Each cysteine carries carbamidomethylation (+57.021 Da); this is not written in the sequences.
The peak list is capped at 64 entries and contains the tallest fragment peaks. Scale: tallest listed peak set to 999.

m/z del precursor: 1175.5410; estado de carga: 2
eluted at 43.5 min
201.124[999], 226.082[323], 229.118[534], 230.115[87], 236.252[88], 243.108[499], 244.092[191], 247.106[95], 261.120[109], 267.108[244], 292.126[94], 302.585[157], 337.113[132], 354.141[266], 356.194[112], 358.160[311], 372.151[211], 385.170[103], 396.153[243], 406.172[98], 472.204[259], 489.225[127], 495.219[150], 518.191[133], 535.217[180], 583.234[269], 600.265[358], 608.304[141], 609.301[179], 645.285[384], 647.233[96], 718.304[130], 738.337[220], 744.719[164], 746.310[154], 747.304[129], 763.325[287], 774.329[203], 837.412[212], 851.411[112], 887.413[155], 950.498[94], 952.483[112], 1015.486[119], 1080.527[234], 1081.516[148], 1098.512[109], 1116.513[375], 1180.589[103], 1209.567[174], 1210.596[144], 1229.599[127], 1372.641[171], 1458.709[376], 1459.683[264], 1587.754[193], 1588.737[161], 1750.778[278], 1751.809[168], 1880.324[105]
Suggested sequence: DIENQYETQITQIEHEVSSS (99%)
Mods: none; Molecular formula: C98H152N26O41; Matched intensity: 61%; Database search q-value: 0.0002; Protein: Keratin, type I cytoskeletal 9 (KRT9, P35527); Organism: Homo sapiens; Peptide ends: one end was not made by the enzyme
Assigned peaks: a2 (201.12) | internal EN-H2O (226.08) | b2 (229.12) | internal TQ (230.12) | internal NQ (243.11) | internal EN (244.09) | internal EH (267.11) | internal ENQ-H2O (354.14) | b3 (358.16) | internal ENQ (372.15) | internal EHE (396.15) | internal NQY (406.17) | b4 (472.20) | internal EHEV (495.22) | internal ENQY (535.22) | b5-NH3 (583.23) | b5 (600.27) | y6 (645.29) | b6-NH3 (746.31) | b6 (763.33) | y7 (774.33) | y8 (887.41) | y10-H2O (1098.51) | y10 (1116.51) | y11 (1229.60) | y13 (1458.71) | y14 (1587.75)

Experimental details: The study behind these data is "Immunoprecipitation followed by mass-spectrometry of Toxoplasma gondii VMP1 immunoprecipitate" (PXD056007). The specimen is from Toxoplasma gondii RH. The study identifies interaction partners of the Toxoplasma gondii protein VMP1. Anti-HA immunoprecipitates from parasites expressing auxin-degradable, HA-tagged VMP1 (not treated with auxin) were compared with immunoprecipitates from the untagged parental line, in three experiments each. Experimental condition: strain: RH TIR1; material: tachyzoites grown in human foreskin fibroblasts; genotype: parental (RHTIR1); treatment: no auxin (IAA); time: 48 h post-infection; extract: anti-HA immunoprecipitate. Enzymatic digestion was performed using trypsin. Instrument used: Q Exactive HF. Fragmentation used: HCD.